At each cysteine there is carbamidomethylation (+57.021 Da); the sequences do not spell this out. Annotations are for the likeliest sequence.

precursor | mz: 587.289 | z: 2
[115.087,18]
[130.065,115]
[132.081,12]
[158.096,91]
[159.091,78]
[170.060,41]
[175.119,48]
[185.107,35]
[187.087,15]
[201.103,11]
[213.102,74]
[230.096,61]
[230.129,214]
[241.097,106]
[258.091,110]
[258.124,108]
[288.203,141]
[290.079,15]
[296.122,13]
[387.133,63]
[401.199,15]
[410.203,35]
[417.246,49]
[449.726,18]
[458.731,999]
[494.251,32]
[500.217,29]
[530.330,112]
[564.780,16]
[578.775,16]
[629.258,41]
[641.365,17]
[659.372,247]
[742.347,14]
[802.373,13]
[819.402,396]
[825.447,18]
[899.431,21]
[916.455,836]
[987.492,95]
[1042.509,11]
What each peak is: 159.091 immonium W, 175.119 y1, 230.096 internal PC-CO, 230.129 a2, 258.091 internal PC, 258.124 b2, 288.203 y2, 290.079 internal CE, 387.133 internal PCE, 401.199 y6-H2O^2, 410.203 y6^2, 417.246 y3, 449.726 y7-H2O^2, 458.731 y7^2, 494.251 y8^2, 500.217 internal PCEI, 530.330 y4, 578.775 parent-NH3^2, 629.258 internal PCEIE, 641.365 y5-H2O, 659.372 y5, 742.347 internal PCEIEL, 802.373 y6-NH3, 819.402 y6, 899.431 y7-NH3, 916.455 y7, 987.492 y8
Candidate sequences: {"WAPCEIELR": "very strong, 99%"}
Monoisotopic mass: 1172.5648 Da; Cleavages seen: 8 of 8

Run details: Experimental condition: run type: standard. The fragments were produced by HCD. Material: synthetic peptides.